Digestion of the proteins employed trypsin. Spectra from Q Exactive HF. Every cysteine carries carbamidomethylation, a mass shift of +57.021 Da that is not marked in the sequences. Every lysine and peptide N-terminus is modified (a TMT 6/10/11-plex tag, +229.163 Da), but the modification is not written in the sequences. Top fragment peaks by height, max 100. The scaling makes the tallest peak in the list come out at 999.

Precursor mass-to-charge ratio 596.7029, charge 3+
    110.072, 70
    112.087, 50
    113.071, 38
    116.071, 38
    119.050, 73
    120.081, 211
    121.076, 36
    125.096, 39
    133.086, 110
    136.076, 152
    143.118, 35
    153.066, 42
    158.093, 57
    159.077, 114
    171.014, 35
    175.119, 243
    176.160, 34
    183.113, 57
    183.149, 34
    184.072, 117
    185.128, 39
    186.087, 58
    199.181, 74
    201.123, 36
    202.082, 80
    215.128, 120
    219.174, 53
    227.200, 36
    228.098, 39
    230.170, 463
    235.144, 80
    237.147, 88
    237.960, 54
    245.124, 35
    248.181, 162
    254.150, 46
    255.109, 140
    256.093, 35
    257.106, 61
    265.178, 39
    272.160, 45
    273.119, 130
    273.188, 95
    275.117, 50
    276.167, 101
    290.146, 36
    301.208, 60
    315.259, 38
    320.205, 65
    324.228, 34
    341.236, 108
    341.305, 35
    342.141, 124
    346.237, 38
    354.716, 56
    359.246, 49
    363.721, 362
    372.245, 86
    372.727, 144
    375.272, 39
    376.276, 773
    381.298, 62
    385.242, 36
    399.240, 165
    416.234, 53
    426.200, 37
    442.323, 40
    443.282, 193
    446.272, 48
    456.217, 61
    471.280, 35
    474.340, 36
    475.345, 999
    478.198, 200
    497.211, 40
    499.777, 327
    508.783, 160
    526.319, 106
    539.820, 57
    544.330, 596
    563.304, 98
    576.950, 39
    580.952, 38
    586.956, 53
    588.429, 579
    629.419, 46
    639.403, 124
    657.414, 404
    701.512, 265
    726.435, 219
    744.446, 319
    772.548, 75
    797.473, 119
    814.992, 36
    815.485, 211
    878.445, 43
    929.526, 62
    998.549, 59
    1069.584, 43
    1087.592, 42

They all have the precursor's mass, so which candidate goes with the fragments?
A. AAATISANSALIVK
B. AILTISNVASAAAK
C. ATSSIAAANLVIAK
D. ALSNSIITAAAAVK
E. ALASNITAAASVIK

AAATISANSALIVK, listed as A. b and y ions matched to peaks: 14 for A, 3 for B, 4 for C, 5 for D and 4 for E.

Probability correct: 0.99
Identified fragments:
158.093,AN-CO internal
159.077,SA internal
183.113,IS-H2O internal
184.072,NS-H2O internal
185.128,AL internal
186.087,AN internal
201.123,IS internal
202.082,NS internal
230.170,whole tag
254.150,ISA-H2O internal
255.109,SAN-H2O internal
272.160,ISA internal
273.119,SAN internal
301.208,b(1)
359.246,y(1)-NH3
372.245,b(2)
376.276,y(1)
385.242,SALI internal
443.282,b(3)
475.345,y(2)
526.319,b(4)-H2O
544.330,b(4)
588.429,y(3)
629.419,a(5)
639.403,b(5)-H2O
657.414,b(5)
701.512,y(4)
726.435,b(6)-H2O
744.446,b(6)
772.548,y(5)
797.473,b(7)-H2O
815.485,b(7)
929.526,b(8)
998.549,b(9)-H2O
1069.584,b(10)-H2O
1087.592,b(10)